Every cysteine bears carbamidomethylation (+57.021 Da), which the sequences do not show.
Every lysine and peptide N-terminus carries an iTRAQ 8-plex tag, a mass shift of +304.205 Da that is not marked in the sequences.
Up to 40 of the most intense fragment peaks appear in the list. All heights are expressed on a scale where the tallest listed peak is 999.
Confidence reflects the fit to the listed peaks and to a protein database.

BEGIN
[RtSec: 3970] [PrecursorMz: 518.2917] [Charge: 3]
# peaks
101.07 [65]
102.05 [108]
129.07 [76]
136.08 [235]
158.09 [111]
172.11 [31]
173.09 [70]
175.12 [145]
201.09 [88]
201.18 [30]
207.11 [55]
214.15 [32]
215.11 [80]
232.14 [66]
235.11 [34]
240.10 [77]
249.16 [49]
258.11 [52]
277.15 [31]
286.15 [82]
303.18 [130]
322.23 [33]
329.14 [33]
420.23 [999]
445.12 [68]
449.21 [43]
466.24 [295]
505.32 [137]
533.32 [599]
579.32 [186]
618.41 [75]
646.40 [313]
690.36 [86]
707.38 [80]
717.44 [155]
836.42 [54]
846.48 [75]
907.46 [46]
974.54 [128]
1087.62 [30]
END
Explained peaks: 101.07 -> Q immonium, 102.05 -> E immonium, 129.07 -> int(AG), 136.08 -> Y immonium, 158.09 -> y1-NH3, 173.09 -> int(AE-CO), 175.12 -> y1, 201.09 -> int(AE), 207.11 -> int(YA-CO), 215.11 -> y2-NH3, 232.14 -> y2, 235.11 -> int(YA), 240.10 -> int(EQ-H2O), 249.16 -> int(LY-CO), 258.11 -> int(EQ), 277.15 -> int(LY), 286.15 -> y3-NH3, 303.18 -> y3, 329.14 -> int(AEQ), 420.23 -> b1, 449.21 -> y4-NH3, 466.24 -> y4, 505.32 -> a2, 533.32 -> b2, 579.32 -> y5, 618.41 -> a3, 646.40 -> b3, 690.36 -> y6-NH3, 707.38 -> y6, 717.44 -> b4, 836.42 -> y7, 846.48 -> b5, 907.46 -> y8, 974.54 -> b6, 1087.62 -> b7
Putative peptide: DLLAEQLYAGR (0.99)
Modified residues: only the fixed ones; Molecular formula: C62[13C]7H113N18[15N]O21; Theoretical neutral mass: 1551.8564 Da; Mass error: -2.0 ppm; Explained intensity: 96%; Bond coverage: 10 of 10; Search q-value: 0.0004; Measured neutral mass: 1551.853 Da; Residues the ladder does not order: none

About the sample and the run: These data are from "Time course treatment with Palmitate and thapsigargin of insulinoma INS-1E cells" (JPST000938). The sample originates from Rattus rattus. The sample: material: INS-1E insulinoma cells; strain: INS-1E. Digestion was done with trypsin. Note that the data were acquired on LTQ Orbitrap Velos with HCD fragmentation.